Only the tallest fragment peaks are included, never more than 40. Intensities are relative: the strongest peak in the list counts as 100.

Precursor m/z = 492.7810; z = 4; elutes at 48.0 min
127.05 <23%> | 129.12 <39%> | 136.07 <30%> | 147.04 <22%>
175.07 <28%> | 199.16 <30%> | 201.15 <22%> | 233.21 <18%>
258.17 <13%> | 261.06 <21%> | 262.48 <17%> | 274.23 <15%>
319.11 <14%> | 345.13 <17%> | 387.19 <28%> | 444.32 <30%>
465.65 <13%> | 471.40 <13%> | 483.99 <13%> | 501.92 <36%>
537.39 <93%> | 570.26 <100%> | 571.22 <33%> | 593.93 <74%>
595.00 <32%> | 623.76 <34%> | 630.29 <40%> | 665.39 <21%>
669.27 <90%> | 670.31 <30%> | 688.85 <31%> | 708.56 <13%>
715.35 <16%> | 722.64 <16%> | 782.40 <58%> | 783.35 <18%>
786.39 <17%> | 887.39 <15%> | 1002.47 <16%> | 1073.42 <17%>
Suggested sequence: ARNIDVLIADTAGRLQNK (near certain, 99%)
Mods: none | Theoretical neutral mass: 1967.0912 Da | Mass error: +1.9 ppm | Share of listed intensity explained: 61% | Bond coverage: 10 of 17 | Order not fixed by the main ion series: A1-D5, G13-Q16
Matched peaks:
* 129.12 = y(1)-18
* 147.04 = y(1)
* 261.06 = y(2)
* 444.32 = y(8)^2
* 483.99 = b(9)^2
* 501.92 = y(9)^2
* 537.39 = y(10)^2
* 570.26 = b(5)
* 571.22 = b(5) isotope
* 593.93 = y(11)^2
* 669.27 = b(6)
* 670.31 = b(6) isotope
* 715.35 = y(6)
* 782.40 = b(7)
* 783.35 = b(7) isotope
* 786.39 = y(7)
* 887.39 = y(8)
* 1002.47 = y(9)
* 1073.42 = y(10)

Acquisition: Peptides were produced with trypsin as the protease. Fragmentation by HCD; spectra measured on Orbitrap Fusion. Fragments were measured at unit resolution, so match them within 0.5 m/z.